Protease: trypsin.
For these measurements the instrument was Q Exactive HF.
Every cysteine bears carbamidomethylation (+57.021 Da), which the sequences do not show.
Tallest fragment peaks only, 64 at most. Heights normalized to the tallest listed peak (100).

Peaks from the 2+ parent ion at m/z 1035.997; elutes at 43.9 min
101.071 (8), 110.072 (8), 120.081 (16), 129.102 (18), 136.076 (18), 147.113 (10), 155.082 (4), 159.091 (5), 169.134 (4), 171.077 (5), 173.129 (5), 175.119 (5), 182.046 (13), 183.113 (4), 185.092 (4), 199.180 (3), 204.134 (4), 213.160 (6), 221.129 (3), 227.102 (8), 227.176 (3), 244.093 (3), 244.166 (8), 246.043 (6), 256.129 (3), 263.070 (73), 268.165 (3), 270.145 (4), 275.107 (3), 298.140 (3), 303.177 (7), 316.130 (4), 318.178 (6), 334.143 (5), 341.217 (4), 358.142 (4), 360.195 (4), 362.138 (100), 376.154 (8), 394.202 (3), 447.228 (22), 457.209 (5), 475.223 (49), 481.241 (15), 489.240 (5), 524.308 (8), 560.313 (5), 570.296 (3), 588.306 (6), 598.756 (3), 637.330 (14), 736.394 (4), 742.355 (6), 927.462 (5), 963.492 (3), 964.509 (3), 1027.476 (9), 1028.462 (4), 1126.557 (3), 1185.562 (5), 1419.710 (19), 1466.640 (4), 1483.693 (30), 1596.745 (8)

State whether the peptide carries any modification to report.
Yes. Reportable: oxidation on M2 and oxidation on M12.

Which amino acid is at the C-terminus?
Lysine [K].

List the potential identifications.
DM(+15.99)VILPEMVGSM(+15.99)VGVYNGK
Confidence in the match: secure, 98%
Could also be: none found

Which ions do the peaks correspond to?
362.138 is b3+; 263.070 is b2+; 475.223 is b4+; 1483.693 is y14+; 447.228 is a4+; 136.076 is immonium Y; 129.102 is y1-H2O+; 481.241 is y4+; 637.330 is y6+; 147.113 is y1+; 227.102 is int. PE; 524.308 is b5-CH4SO+; 213.160 is int. VI; 318.178 is y3+; 742.355 is y14++; 588.306 is b5+; 560.313 is a5+; 334.143 is a3+; 457.209 is b4-H2O+; 736.394 is y7+; 204.134 is y2+; 360.195 is int. M(+15.99)VI; 358.142 is int. PEM; 963.492 is y10-CH4SO+; 570.296 is b5-H2O+; 1126.557 is y11+; 298.140 is b3-CH4SO+; 199.180 is int. IL-CO; 227.176 is int. IL